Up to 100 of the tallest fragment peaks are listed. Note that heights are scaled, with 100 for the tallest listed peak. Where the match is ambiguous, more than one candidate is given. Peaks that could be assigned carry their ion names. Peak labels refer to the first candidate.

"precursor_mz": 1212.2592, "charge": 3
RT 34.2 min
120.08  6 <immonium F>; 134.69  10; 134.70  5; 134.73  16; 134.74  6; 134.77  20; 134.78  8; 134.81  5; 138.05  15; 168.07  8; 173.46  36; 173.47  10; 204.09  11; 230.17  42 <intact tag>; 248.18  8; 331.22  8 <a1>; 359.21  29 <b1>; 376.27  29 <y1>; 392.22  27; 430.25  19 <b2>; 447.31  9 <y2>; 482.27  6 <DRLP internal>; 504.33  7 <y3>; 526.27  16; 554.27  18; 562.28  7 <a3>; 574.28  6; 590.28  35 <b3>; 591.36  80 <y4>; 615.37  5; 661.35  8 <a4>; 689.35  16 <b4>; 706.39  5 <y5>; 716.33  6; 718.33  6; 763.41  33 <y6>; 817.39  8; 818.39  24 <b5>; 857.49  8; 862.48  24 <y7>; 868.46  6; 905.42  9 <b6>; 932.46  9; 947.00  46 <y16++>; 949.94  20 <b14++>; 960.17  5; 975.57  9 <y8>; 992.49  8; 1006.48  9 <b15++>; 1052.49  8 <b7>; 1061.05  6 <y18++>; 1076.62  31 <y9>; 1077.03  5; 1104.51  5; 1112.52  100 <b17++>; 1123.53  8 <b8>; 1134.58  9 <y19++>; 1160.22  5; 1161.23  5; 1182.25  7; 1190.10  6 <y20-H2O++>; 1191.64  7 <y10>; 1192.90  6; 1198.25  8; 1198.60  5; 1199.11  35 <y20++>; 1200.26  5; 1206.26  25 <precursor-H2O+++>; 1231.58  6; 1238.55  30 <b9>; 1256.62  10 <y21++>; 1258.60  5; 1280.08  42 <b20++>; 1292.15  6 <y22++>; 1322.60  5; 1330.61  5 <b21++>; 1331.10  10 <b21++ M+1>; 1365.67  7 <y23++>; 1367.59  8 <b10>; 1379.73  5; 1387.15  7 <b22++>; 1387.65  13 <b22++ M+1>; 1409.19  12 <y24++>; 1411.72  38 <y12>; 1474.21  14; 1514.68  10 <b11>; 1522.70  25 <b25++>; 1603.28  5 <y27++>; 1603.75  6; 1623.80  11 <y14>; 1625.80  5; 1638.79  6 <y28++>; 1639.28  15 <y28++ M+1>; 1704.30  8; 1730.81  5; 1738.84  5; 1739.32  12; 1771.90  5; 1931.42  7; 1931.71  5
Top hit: (+229.16)-EAC(+57.02)VESFADEFIDRLPDGYDTIVGDSGAK(+229.16) (confidence 0.99)
Modified residues: a TMT 6/10/11-plex tag on the N-terminus, carbamidomethylation on C3 and a TMT 6/10/11-plex tag on K29 | Chemical formula: C153[13C]8H246N36[15N]2O55S | Monoisotopic mass: 3633.7551 Da | Precursor error: +0.2 ppm | Cleavages seen: 25 of 28 | From protein: Uncharacterized protein (CTHT_0057800, G0SCM9) | Protein positions: 564-592 | Neutral mass: 3633.756 Da | Order taken from the database: I12-D13, P16-D17, G18-Y19

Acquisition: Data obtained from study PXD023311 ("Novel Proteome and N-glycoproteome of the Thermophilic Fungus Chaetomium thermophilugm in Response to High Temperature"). The biological material was derived from Thermochaetoides thermophila. The enzyme used for digestion was trypsin. The peptide ions were fragmented by HCD; the mass spectrometer was Q Exactive Plus.